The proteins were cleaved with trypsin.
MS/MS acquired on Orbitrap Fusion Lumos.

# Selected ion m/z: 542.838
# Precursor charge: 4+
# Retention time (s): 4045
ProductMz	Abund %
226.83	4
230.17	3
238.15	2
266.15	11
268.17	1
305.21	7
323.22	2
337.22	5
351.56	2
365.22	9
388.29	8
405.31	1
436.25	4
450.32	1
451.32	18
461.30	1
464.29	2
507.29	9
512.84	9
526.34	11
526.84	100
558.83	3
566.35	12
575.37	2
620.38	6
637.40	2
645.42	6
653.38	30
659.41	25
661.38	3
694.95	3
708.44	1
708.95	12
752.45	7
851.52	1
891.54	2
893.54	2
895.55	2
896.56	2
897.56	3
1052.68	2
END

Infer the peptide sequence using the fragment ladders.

For precursor m/z 542.838 and charge 4+: neutral mass 2167.323 Da.

y ladder (C-terminus first), start = water + proton (19.018):
y1 451.32: +432.30 = K(+304.21)
y2 566.35: +115.03 = D
y3 653.38: +87.03 = S
y4 752.45: +99.07 = V
y5 851.52: +99.07 = V
Subtracting the last y ion from MH+: 1316.81 = a gap, left open

b series, read from the N-terminus, beginning at a proton (1.007):
b1 436.25: +435.24 = M with the terminal +304.21
b2 507.29: +71.04 = A
b3 620.38: +113.09 = L/I
b4 1052.68: +432.30 = K(+304.21)

Given the precursor mass, the b ion at 1052.68 and the y ion at 851.52 break bonds that are 265.14 apart: a gap that could be H + Q

Reading, N- to C-terminus: (tmtpro)-MALK(tmtpro)(265.14 Da)VVSDK(tmtpro) (unresolved stretches are given as masses). L is written for L/I.

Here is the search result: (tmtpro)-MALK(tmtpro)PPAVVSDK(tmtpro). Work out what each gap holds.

265.14: PPA, 265.143 by calculation
Whole peptide: calculated 2167.322 Da, measured 2167.323.

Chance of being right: 99%
Fragment matches: 266.15 is int PPA, 268.17 is int PAV, 305.21 is tag ion, 365.22 is int PPAV, 436.25 is b1+, 451.32 is y1+, 464.29 is int PPAVV, 507.29 is b2+, 526.84 is b4++, 558.83 is y8++, 566.35 is y2+, 575.37 is b5++, 620.38 is b3+, 653.38 is y3+, 659.41 is b7++, 708.95 is b8++, 752.45 is y4+, 851.52 is y5+, 1052.68 is b4+